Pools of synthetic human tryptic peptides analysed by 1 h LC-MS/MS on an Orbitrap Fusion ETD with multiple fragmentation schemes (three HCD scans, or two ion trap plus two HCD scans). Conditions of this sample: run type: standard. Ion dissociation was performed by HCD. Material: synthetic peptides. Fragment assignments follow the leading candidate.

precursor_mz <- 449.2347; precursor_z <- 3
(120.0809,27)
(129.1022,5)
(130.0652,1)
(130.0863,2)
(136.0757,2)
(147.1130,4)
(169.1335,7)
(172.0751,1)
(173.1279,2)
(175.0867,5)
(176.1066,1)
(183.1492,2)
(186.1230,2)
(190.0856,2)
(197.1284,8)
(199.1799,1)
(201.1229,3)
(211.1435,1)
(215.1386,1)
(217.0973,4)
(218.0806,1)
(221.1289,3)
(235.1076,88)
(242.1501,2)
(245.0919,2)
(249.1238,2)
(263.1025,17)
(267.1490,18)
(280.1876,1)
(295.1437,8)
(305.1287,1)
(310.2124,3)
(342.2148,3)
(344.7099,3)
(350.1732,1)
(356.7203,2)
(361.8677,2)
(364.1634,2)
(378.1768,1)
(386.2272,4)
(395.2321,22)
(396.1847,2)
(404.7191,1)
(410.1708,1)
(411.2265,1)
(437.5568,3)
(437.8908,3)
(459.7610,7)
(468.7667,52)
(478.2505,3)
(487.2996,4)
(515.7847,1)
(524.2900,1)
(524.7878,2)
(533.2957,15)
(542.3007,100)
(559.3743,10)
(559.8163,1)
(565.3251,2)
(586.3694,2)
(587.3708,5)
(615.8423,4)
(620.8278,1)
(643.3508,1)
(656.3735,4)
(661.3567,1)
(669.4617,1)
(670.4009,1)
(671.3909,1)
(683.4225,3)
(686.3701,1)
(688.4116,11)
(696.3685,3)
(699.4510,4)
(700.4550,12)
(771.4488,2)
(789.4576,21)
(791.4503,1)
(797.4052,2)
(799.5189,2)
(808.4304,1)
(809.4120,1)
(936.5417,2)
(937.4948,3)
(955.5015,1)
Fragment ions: 147.11 = y1; 280.19 = y5++; 688.41 = y6; 344.71 = y6++; 789.46 = y7; 395.23 = y7++; 468.77 = y8++; 542.30 = y9++; 361.87 = y9+++; 263.10 = b2; 410.17 = b3; 129.10 = y1-H2O; 130.09 = y1-NH3; 670.40 = y6-H2O; 771.45 = y7-H2O; 386.23 = y7-H2O++; 459.76 = y8-H2O++; 533.30 = y9-H2O++; 245.09 = b2-H2O; 235.11 = a2; 221.13 = int. FT-CO; 249.12 = int. FT; 267.15 = int. FF-CO; 295.14 = int. FF; 120.08 = immonium F
Peptide call: DFFFTEGARKK (confidence 0.99)
Modifications: none | Molecular formula: C63H92N16O17 | Error: -0.3 ppm | Bond coverage: 6 of 10 | Precursor neutral mass: 1344.682 Da